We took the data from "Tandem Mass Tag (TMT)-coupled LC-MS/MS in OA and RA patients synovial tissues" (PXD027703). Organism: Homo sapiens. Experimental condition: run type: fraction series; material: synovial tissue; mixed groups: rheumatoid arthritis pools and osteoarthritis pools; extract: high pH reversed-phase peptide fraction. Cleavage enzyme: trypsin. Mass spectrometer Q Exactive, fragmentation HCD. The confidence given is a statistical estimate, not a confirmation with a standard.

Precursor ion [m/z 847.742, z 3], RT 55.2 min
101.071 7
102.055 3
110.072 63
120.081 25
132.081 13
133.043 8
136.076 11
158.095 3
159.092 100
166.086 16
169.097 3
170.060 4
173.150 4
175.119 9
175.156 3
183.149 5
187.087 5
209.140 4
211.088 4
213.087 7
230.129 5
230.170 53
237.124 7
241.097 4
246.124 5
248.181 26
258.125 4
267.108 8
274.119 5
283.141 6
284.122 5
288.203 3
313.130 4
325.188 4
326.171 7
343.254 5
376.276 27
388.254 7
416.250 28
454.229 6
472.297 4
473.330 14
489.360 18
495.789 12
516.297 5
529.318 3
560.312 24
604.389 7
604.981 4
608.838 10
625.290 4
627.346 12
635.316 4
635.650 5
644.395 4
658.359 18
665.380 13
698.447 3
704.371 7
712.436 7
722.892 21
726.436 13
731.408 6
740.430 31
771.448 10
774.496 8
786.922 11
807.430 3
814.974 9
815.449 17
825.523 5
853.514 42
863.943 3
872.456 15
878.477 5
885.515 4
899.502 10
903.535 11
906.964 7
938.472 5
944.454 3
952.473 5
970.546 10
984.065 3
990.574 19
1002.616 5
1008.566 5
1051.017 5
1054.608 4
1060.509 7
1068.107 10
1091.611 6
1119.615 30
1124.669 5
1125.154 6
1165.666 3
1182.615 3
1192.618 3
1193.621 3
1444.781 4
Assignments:
* 101.071 = Q immonium
* 102.055 = E immonium
* 110.072 = H immonium
* 120.081 = F immonium
* 133.043 = C(cam) immonium
* 159.092 = W immonium
* 166.086 = y1
* 230.129 = internal WA-28
* 230.170 = intact tag
* 237.124 = y2
* 246.124 = internal SW-28
* 258.125 = internal WA
* 267.108 = internal HE
* 274.119 = internal SW
* 325.188 = internal PNL
* 326.171 = internal PLD
* 388.254 = a1
* 416.250 = b1
* 454.229 = internal PLDQ
* 495.789 = b6^2
* 560.312 = b7^2
* 608.838 = b8^2
* 627.346 = b3
* 665.380 = b9^2
* 704.371 = internal PNLIHE
* 712.436 = a4
* 722.892 = b10^2
* 740.430 = b4
* 786.922 = b11^2
* 825.523 = a5
* 853.514 = b5
* 863.943 = b13-17^2
* 872.456 = b13^2
* 952.473 = b14^2
* 990.574 = b6
* 1051.017 = b17-18^2
* 1119.615 = b7
* 1444.781 = b10
Sequence: (tmt)-WPNLIHEPLDQGNC(cam)AGSWAF (0.99)
Formula: C113[13C]4H166N29[15N]O32S
Calculated monoisotopic mass: 2540.2110 Da
Explained intensity: 60%
Backbone bonds with an ion: 14 of 19
Protein match: Tubulointerstitial nephritis antigen-like (TINAGL1, Q9GZM7)
Protein's organism: Homo sapiens
Residues the ladder does not order: P2-N3, G12-N13, A15-W18